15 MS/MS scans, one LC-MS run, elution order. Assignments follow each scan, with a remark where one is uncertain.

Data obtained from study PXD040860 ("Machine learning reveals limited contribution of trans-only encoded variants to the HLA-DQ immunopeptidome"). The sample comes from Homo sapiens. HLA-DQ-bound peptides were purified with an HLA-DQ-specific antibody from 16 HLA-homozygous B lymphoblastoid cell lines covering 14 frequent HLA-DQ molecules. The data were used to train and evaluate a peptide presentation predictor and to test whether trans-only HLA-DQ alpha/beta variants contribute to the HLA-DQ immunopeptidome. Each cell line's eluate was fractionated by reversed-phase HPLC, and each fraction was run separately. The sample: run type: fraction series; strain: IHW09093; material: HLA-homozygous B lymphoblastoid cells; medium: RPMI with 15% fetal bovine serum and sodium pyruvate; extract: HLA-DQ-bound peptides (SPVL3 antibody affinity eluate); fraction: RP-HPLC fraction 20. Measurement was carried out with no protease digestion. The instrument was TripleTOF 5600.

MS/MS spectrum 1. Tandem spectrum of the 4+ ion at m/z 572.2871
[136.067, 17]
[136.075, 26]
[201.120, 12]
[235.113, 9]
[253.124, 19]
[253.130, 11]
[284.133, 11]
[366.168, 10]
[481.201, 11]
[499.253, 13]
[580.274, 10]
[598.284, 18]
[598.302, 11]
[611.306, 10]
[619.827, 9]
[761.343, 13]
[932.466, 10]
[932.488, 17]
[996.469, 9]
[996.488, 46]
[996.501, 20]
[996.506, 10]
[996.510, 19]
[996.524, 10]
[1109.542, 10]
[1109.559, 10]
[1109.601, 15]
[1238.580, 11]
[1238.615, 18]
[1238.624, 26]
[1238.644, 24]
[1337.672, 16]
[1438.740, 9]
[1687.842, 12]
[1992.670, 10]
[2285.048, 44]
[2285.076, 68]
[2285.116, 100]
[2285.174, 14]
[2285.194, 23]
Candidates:
1. DPANTVYSTVEIPKKM(ox)ENPH, probability 90%
Bonds covered: 9 of 19
Fragment annotation: [(136.075, "imm Y"), (253.130, "y(2)"), (284.133, "b(3)"), (481.201, "b(5)-H2O"), (580.274, "b(6)-H2O"), (598.284, "b(6)"), (611.306, "y(10)-NH3++"), (619.827, "y(10)++"), (761.343, "b(7)"), (932.488, "y(8)-CH4SO"), (996.488, "y(8)"), (1109.559, "y(9)"), (1238.624, "y(10)"), (1337.672, "y(11)"), (1438.740, "y(12)")]

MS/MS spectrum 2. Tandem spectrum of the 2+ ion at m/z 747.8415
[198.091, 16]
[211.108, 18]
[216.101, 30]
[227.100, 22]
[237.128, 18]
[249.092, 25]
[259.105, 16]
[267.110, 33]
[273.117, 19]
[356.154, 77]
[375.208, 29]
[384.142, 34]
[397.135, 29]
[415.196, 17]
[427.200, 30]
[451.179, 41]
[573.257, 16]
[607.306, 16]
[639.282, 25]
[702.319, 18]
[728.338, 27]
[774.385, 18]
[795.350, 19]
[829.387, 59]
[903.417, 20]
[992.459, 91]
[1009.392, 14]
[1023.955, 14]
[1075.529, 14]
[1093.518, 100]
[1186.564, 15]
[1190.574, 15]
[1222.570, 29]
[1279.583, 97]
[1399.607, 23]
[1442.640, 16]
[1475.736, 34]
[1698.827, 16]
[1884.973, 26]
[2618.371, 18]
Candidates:
1. NTGETYTCVVAHEA, probability 99%
Bonds covered: 8 of 13
Fragment annotation: [(198.091, "b(2)-H2O"), (216.101, "b(2)"), (267.110, "int. HE"), (273.117, "b(3)"), (356.154, "y(3)"), (384.142, "b(4)-H2O"), (415.196, "y(8)++"), (427.200, "y(4)"), (451.179, "int. GETY"), (607.306, "y(6)-H2O"), (728.338, "y(7)"), (829.387, "y(8)"), (992.459, "y(9)"), (1075.529, "y(10)-H2O"), (1093.518, "y(10)"), (1222.570, "y(11)"), (1279.583, "y(12)")]

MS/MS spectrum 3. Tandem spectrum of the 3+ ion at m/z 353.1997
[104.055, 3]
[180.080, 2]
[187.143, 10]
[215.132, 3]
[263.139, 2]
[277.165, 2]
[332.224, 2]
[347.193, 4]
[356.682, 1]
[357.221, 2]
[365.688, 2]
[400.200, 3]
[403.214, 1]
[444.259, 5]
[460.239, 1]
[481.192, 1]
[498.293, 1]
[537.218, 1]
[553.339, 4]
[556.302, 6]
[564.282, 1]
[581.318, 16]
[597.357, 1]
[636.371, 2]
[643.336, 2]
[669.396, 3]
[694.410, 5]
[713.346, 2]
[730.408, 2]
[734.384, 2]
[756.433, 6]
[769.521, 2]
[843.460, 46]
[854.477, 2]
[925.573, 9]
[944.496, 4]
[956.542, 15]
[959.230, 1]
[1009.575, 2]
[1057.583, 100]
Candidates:
1. TLSSIRHMI, probability 99%
Bonds covered: 7 of 8
Fragment annotation: [(104.055, "imm M"), (187.143, "a(2)"), (215.132, "b(2)"), (263.139, "y(2)"), (347.193, "parent-H2O+++"), (357.221, "int. SIR"), (400.200, "y(3)"), (444.259, "int. SSIR"), (556.302, "y(4)"), (669.396, "y(5)"), (756.433, "y(6)"), (843.460, "y(7)"), (956.542, "y(8)"), (1057.583, "parent")]

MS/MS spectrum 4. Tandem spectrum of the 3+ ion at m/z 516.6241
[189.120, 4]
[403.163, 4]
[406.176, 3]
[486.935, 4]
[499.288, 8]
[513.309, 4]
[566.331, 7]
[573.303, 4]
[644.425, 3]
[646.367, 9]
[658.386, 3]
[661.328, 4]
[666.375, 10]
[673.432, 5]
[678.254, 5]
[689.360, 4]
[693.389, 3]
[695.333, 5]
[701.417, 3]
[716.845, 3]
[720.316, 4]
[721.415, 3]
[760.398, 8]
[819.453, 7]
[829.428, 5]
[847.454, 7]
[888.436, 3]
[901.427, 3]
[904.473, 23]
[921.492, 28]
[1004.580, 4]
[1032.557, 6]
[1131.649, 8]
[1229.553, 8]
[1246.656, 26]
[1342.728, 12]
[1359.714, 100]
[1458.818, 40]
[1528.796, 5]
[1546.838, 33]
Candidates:
1. VTRAAFNSGKVDIVA, probability 99%
Bonds covered: 10 of 14
Fragment annotation: [(189.120, "y(2)"), (406.176, "int. FNSG"), (499.288, "b(5)"), (566.331, "b(11)++"), (646.367, "b(6)"), (701.417, "y(7)"), (721.415, "b(14)-NH3++"), (760.398, "b(7)"), (819.453, "a(8)"), (829.428, "b(8)-H2O"), (847.454, "b(8)"), (904.473, "b(9)"), (1032.557, "b(10)"), (1131.649, "b(11)"), (1246.656, "b(12)"), (1342.728, "b(13)-NH3"), (1359.714, "b(13)"), (1458.818, "b(14)")]

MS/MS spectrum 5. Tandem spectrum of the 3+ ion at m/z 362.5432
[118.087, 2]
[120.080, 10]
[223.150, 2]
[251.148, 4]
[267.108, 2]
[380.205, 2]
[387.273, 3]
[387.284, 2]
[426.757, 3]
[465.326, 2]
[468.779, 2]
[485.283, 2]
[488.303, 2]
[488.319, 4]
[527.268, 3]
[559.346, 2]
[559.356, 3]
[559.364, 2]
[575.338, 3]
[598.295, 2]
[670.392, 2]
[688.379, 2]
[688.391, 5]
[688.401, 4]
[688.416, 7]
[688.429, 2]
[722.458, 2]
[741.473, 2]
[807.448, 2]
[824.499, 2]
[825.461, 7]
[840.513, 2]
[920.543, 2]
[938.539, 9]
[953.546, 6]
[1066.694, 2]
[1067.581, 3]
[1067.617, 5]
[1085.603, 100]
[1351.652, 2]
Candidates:
1. FLHEATVRL, probability 99%
Bonds covered: 6 of 8
Fragment annotation: [(120.080, "imm F"), (380.205, "b(3)-H2O"), (387.273, "y(3)"), (488.319, "y(4)"), (527.268, "b(4)"), (559.356, "y(5)"), (598.295, "b(5)"), (670.392, "y(6)-H2O"), (688.401, "y(6)"), (807.448, "y(7)-H2O"), (825.461, "y(7)"), (920.543, "y(8)-H2O"), (938.539, "y(8)"), (1085.603, "parent")]

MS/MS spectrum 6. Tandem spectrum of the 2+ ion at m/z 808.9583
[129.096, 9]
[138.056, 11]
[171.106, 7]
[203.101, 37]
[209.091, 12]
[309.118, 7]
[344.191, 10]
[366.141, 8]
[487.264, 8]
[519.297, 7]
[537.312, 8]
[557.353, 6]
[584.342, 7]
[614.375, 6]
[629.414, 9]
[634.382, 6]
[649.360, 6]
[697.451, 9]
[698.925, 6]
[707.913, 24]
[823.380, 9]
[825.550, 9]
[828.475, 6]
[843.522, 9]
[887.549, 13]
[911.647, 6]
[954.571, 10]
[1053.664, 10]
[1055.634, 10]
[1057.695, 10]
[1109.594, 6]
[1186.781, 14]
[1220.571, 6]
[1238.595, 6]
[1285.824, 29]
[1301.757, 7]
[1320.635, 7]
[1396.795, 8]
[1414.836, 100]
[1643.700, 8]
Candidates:
1. KTLTGKTITLEVEPS, probability 90%
Bonds covered: 5 of 14
Fragment annotation: [(203.101, "y(2)"), (344.191, "int. TLE"), (629.414, "b(6)"), (634.382, "b(12)-H2O++"), (698.925, "b(13)-H2O++"), (707.913, "b(13)++"), (825.550, "b(8)-H2O"), (843.522, "b(8)"), (1057.695, "b(10)"), (1285.824, "b(12)"), (1396.795, "b(13)-H2O"), (1414.836, "b(13)")]

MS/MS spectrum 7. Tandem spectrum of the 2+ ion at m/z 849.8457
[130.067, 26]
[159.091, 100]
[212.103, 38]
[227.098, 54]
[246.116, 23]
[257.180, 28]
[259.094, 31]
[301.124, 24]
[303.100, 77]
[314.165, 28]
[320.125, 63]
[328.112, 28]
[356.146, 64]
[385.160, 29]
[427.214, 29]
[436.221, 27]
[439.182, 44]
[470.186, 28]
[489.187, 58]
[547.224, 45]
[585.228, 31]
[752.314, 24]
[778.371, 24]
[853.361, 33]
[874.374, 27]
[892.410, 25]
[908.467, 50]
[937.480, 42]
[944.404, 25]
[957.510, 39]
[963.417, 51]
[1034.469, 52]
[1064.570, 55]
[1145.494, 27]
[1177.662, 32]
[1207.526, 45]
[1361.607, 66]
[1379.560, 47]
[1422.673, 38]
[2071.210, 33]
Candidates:
1. YGTNPEETAAEESWD, probability 60%
Fragment annotation: [(159.091, "imm W"), (320.125, "y(2)"), (356.146, "int. PEE"), (470.186, "int. NPEE"), (874.374, "b(8)-H2O"), (963.417, "b(9)"), (1034.469, "b(10)"), (1145.494, "b(11)-H2O"), (1379.560, "b(13)")]

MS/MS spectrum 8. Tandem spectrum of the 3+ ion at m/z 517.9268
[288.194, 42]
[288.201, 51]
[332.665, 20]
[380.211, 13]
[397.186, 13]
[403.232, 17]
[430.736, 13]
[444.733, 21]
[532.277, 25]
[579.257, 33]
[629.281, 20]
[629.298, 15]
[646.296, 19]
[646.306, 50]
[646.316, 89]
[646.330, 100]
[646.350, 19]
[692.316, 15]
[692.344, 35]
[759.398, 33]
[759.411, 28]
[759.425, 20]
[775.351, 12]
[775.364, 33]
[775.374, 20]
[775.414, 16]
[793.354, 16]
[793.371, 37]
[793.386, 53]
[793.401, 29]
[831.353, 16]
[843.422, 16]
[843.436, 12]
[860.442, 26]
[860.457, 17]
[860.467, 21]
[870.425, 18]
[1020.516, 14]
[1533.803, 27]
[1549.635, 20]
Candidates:
1. DGKDYLTLNEDLR, probability 99%
Bonds covered: 7 of 12
Fragment annotation: [(288.201, "y(2)"), (380.211, "y(6)++"), (397.186, "b(7)++"), (403.232, "y(3)"), (430.736, "y(7)++"), (444.733, "b(8)-H2O++"), (532.277, "y(4)"), (579.257, "b(5)"), (629.281, "y(5)-NH3"), (646.316, "y(5)"), (692.316, "b(6)"), (759.398, "y(6)"), (775.364, "b(7)-H2O"), (793.371, "b(7)"), (843.422, "y(7)-NH3"), (860.442, "y(7)"), (1020.516, "b(9)")]

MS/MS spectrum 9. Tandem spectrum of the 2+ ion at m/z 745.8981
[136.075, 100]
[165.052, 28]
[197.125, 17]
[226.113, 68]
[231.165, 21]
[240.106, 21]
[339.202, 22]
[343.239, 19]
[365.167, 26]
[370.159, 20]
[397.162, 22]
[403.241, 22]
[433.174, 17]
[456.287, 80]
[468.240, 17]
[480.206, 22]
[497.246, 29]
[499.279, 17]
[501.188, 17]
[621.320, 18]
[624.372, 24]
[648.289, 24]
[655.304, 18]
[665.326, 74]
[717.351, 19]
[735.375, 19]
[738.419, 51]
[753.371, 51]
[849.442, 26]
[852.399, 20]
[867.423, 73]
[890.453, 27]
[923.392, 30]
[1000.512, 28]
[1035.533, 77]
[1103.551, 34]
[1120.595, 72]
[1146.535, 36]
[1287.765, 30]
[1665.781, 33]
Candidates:
1. IEQPPTSNPAPQIV, probability 90%
Bonds covered: 6 of 13
Fragment annotation: [(231.165, "y(2)"), (339.202, "int. PQI"), (456.287, "y(4)"), (468.240, "b(4)"), (624.372, "y(6)"), (735.375, "b(7)-H2O"), (738.419, "y(7)"), (753.371, "b(7)"), (849.442, "b(8)-H2O"), (867.423, "b(8)"), (1035.533, "b(10)"), (1103.551, "y(11)-NH3"), (1120.595, "y(11)")]

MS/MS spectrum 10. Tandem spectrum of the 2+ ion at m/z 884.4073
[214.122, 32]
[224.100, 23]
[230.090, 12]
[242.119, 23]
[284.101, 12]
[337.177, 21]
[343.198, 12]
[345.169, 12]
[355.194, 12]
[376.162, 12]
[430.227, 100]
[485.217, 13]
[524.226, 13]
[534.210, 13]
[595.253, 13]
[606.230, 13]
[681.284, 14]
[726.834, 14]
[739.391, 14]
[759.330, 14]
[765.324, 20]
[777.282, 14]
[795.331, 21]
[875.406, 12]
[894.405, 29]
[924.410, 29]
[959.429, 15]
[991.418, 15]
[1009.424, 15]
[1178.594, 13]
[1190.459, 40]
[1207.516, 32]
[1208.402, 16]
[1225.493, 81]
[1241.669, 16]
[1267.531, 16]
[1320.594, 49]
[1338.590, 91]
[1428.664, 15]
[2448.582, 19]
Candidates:
1. EGDIHENVDTDLPGSLG, probability 90%
Bonds covered: 6 of 16
Fragment annotation: [(214.122, "int. NV"), (355.194, "int. LPGS"), (430.227, "y(5)"), (681.284, "b(6)"), (795.331, "b(7)"), (875.406, "parent-H2O++"), (894.405, "b(8)"), (991.418, "b(9)-H2O"), (1009.424, "b(9)"), (1207.516, "b(11)-H2O"), (1225.493, "b(11)"), (1320.594, "b(12)-H2O"), (1338.590, "b(12)")]

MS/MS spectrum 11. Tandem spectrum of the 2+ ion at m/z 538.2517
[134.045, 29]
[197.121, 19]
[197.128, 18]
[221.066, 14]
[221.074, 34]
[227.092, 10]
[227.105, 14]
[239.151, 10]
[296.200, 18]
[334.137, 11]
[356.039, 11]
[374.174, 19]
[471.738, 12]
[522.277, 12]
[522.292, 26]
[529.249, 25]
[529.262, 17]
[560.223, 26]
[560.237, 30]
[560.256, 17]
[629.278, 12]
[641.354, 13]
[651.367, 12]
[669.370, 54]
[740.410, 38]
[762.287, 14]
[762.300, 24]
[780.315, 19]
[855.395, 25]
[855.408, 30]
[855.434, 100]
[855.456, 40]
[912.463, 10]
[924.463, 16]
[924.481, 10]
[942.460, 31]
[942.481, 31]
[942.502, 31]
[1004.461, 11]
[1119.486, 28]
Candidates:
1. VPVPEFADSD, probability 95%
Bonds covered: 7 of 9
Fragment annotation: [(134.045, "y(1)"), (197.128, "b(2)"), (221.074, "y(2)"), (227.105, "int. PE"), (296.200, "b(3)"), (334.137, "int. FAD"), (374.174, "int. PEF"), (522.292, "b(5)"), (529.249, "parent-H2O++"), (560.237, "int. PEFAD"), (651.367, "b(6)-H2O"), (669.370, "b(6)"), (740.410, "b(7)"), (762.300, "y(7)-H2O"), (780.315, "y(7)"), (855.434, "b(8)"), (924.463, "b(9)-H2O"), (942.460, "b(9)")]

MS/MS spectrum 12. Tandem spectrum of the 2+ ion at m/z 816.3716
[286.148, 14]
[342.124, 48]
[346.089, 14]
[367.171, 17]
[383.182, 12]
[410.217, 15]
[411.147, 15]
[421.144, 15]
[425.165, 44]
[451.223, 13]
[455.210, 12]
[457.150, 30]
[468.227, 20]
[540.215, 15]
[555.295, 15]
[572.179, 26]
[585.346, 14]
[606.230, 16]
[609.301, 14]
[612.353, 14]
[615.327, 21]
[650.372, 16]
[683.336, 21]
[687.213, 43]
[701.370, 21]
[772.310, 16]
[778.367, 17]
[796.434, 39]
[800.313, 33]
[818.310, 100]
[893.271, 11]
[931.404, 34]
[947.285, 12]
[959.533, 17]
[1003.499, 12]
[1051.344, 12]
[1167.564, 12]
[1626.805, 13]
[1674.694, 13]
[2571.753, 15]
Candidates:
1. EVAQTTALPDEDDDL, probability 60%
Fragment annotation: [(342.124, "int. PDE"), (346.089, "int. DDD"), (410.217, "b(4)-H2O"), (455.210, "int. LPDE"), (457.150, "int. PDED"), (572.179, "int. PDEDD"), (606.230, "y(5)"), (683.336, "b(7)-H2O"), (687.213, "int. PDEDDD"), (701.370, "b(7)"), (796.434, "b(8)-H2O"), (800.313, "y(7)-H2O"), (818.310, "y(7)"), (931.404, "y(8)")]

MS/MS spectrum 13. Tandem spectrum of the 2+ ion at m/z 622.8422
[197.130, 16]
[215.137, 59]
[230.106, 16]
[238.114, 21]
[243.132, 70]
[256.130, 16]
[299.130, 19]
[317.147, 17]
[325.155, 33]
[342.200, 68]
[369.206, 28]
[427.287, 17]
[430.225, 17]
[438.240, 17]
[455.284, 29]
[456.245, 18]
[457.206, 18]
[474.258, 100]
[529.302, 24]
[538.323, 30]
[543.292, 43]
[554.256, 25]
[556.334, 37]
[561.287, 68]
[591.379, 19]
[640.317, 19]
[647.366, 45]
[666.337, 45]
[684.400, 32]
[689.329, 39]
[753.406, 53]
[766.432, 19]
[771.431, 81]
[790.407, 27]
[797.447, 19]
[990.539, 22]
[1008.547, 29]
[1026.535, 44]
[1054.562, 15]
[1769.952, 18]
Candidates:
1. EIVLTQSPGTLS, probability 99%
Bonds covered: 7 of 11
Fragment annotation: [(215.137, "a(2)"), (238.114, "int. PGT-H2O"), (243.132, "b(2)"), (256.130, "int. PGT"), (299.130, "int. TQS-H2O"), (317.147, "int. TQS"), (342.200, "b(3)"), (427.287, "a(4)"), (430.225, "int. LTQS"), (455.284, "b(4)"), (456.245, "y(5)-H2O"), (474.258, "y(5)"), (538.323, "b(5)-H2O"), (543.292, "y(6)-H2O"), (556.334, "b(5)"), (561.287, "y(6)"), (684.400, "b(6)"), (689.329, "y(7)"), (753.406, "b(7)-H2O"), (771.431, "b(7)"), (790.407, "y(8)"), (1008.547, "b(10)-H2O"), (1026.535, "b(10)")]

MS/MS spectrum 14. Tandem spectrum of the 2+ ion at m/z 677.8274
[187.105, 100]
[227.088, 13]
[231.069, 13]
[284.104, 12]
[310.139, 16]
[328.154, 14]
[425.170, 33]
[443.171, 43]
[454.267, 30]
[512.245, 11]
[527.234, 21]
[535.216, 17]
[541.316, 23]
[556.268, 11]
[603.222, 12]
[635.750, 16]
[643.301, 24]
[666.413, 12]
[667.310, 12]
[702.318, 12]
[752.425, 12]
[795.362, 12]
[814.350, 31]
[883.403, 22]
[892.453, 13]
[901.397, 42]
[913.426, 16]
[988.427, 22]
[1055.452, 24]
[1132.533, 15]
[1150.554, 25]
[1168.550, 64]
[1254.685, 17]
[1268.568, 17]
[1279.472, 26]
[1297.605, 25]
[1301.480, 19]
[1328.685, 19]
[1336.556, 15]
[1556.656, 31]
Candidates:
1. EEPETDLSPGLPA, probability 90%
Bonds covered: 4 of 12
Fragment annotation: [(187.105, "y(2)"), (328.154, "a(3)"), (454.267, "y(5)"), (541.316, "y(6)"), (556.268, "int. PETDL"), (643.301, "int. PETDLS"), (814.350, "b(7)"), (883.403, "b(8)-H2O"), (901.397, "b(8)"), (1055.452, "b(10)"), (1150.554, "b(11)-H2O"), (1168.550, "b(11)")]

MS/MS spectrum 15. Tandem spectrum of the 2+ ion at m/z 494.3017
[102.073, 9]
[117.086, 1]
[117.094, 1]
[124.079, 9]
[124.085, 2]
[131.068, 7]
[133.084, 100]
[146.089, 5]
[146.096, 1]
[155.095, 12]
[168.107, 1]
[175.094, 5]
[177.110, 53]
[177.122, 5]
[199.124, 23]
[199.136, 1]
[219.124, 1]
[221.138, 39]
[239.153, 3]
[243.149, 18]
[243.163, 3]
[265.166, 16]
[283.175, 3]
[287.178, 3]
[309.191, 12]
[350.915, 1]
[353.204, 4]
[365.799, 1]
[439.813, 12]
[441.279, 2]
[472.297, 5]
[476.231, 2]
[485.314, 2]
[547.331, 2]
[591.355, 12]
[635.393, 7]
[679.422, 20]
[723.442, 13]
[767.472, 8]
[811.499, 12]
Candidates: no confident match